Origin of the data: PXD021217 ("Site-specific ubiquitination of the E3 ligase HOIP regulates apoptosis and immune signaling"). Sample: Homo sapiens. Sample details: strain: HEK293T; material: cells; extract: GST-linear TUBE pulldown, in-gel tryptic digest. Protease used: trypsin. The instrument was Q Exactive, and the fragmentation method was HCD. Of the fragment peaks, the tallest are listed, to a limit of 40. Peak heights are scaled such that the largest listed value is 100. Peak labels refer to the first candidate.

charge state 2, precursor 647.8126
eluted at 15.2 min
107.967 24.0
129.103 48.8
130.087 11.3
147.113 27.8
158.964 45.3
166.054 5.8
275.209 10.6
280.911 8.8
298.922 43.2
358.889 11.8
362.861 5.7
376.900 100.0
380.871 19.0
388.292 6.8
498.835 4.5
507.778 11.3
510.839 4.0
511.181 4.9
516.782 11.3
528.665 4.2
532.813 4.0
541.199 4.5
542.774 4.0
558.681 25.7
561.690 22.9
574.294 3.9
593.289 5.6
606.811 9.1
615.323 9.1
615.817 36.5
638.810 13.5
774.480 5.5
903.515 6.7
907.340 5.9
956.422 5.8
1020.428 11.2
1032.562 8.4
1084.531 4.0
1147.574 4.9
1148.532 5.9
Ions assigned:
y1-H2O 129.103
y1-NH3 130.087
y1 147.113
y2 275.209
y3 388.292
y8-H2O++ 507.778
y8++ 516.782
y9++ 574.294
parent-CH4SO++ 615.817
parent-H2O++ 638.810
y6 774.480
y7 903.515
b7 907.340
b8-CH4SO 956.422
b8 1020.428
y8 1032.562
y9 1147.574
b9 1148.532
Match: M[Oxidation]N[Deamidated]EEKEELKK
Estimated confidence: high
Mods: oxidation on M1 and deamidation on N2; Matched intensity: 39%; Backbone bonds with an ion: 7 of 9; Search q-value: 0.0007; Organism: Homo sapiens; Observed mass: 1293.611 Da